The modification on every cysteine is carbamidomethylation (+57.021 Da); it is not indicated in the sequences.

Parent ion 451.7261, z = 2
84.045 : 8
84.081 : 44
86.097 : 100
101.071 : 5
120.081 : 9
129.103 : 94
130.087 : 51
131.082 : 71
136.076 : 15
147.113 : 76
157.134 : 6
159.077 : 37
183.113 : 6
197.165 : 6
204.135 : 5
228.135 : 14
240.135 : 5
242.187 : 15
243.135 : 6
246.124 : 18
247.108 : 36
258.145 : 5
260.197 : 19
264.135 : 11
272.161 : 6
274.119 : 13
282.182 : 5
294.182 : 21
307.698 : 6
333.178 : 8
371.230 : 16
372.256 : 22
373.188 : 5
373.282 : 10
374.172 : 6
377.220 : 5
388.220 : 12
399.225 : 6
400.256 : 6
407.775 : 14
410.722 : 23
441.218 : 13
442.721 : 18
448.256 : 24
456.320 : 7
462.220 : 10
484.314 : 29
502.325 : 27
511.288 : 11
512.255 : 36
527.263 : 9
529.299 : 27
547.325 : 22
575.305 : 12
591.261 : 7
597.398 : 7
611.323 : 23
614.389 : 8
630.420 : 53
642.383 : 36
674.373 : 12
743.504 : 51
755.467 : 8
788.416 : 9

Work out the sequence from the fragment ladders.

With a charge of 2+, the precursor at m/z 451.7261 amounts to 901.438 Da as a neutral molecule.

y series from the C-terminal end, starting value H2O + H+ (19.018):
y1 147.113: +128.095 = K
y2 294.182: +147.069 = F
y3 441.218: +147.036 = M(+15.99)
y4 512.255: +71.037 = A
y5 611.323: +99.068 = V
From the last y ion to the whole peptide (MH+): 291.12 = tentatively Q + Y, order unknown

Sequence with mass gaps: <291.12>VAM[+15.9949]FK.

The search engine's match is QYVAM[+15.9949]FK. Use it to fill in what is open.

QY weighs 291.122, for the gap of 291.12.
Calculated mass 901.437 Da; observed 901.438 Da.

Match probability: 99%
Ions assigned: imm(Q-NH3) 84.045, imm(K-NH3) 84.081, a1 101.071, imm(F) 120.081, y1-H2O 129.103, y1-NH3 130.087, imm(Y) 136.076, y1 147.113, a2 264.135, b2-H2O 274.119, y2 294.182, b3-H2O 373.188, b3-NH3 374.172, y3-CH4SO 377.220, y3 441.218, parent-H2O++ 442.721, y4-CH4SO 448.256, y4 512.255, y5-CH4SO 547.325, b5-H2O 591.261, y5 611.323